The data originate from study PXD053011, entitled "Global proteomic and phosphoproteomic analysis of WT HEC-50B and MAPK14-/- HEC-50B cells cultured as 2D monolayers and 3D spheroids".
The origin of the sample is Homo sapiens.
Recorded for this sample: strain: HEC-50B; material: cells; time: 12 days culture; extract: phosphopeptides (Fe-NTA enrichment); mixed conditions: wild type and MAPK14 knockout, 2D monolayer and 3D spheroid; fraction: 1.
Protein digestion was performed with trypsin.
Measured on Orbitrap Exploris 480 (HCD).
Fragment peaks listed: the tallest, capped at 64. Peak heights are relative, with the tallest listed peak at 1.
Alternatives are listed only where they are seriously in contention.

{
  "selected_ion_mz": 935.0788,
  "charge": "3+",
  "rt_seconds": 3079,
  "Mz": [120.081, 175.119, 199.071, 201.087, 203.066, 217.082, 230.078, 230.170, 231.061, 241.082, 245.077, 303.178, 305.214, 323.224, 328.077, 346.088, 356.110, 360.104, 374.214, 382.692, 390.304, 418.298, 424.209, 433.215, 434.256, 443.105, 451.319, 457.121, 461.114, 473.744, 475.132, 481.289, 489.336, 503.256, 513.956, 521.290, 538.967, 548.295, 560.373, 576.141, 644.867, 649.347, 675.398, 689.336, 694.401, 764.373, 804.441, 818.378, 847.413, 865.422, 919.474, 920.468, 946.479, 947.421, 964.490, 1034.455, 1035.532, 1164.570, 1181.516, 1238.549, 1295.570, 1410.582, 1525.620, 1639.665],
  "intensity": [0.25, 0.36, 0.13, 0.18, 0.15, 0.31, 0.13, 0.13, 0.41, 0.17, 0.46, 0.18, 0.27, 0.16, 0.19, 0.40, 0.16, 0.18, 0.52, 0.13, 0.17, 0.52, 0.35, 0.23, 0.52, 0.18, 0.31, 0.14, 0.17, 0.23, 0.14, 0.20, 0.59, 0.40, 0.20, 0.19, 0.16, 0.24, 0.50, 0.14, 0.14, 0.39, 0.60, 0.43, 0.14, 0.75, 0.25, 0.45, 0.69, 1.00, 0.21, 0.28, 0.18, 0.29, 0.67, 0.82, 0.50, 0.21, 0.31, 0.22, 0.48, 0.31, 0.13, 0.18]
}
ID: [TMTpro]-ESQDTVAENDDGGFSEEWEAQR
Estimated confidence: almost certain, 99%
Not ruled out: n/a
PTMs: a TMTpro tag on the N-terminus; Theoretical neutral mass: 2802.2177 Da; Precursor mass error: -1.1 ppm; Protein: Presenilin-1 (PSEN1, P49768); Position in protein: 323-344; Observed mass: 2802.215 Da; Residues the ladder does not order: none
Fragment ions: 175.12 -> y1, 303.18 -> y2, 374.21 -> y3, 503.26 -> y4, 689.34 -> y5, 818.38 -> y6, 947.42 -> y7, 1034.46 -> y8, 1181.52 -> y9, 1238.55 -> y10, 1295.57 -> y11, 1410.58 -> y12, 1525.62 -> y13, 1639.67 -> y14, 434.26 -> b1, 521.29 -> b2, 649.35 -> b3, 764.37 -> b4, 865.42 -> b5, 964.49 -> b6, 1035.53 -> b7, 1164.57 -> b8, 847.41 -> b5-H2O, 946.48 -> b6-H2O, 199.07 -> internal DT-H2O, 201.09 -> internal AE, 203.07 -> internal DD-CO, 217.08 -> internal DT, 230.08 -> internal ND, 231.06 -> internal DD, 120.08 -> immonium F, 305.21 -> tag ion